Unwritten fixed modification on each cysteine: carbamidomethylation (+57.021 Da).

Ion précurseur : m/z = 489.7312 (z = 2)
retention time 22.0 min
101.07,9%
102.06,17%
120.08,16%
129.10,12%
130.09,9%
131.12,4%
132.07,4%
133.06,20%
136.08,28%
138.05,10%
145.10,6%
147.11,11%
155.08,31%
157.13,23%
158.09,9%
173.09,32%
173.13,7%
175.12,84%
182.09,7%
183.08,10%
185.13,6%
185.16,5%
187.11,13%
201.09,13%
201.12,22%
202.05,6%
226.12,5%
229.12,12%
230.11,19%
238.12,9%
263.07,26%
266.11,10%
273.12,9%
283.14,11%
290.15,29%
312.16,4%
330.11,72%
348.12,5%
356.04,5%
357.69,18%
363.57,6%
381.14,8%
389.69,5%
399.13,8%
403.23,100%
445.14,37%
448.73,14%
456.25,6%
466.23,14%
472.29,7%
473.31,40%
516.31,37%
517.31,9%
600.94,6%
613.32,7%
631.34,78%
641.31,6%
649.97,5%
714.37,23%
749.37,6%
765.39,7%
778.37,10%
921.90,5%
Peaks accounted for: 175.12 y1 | 290.15 y2 | 403.23 y3 | 516.31 y4 | 631.34 y5 | 778.37 y6 | 389.69 y6(2+) | 201.09 b2 | 348.12 b3 | 158.09 y1-17 | 273.12 y2-17 | 714.37 y6-64 | 357.69 y6-64(2+) | 183.08 b2-18 | 330.11 b3-18 | 445.14 b4-18 | 102.06 a1 | 173.09 a2 | 201.12 int(DI-28) | 229.12 int(DI) | 263.07 int(M[Oxidation]D)
Candidate peptides:
1. EAM[Oxidation]DILDR: confident
Molecular formula: C39H67N11O16S
Theoretical neutral mass: 977.4488 Da
Precursor error: -1.0 ppm
Bond coverage: 6 of 7
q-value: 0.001
Order taken from the database: E1-A2

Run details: The proteins underwent trypsin digestion. Tandem mass spectra were obtained on Q Exactive HF by means of HCD fragmentation.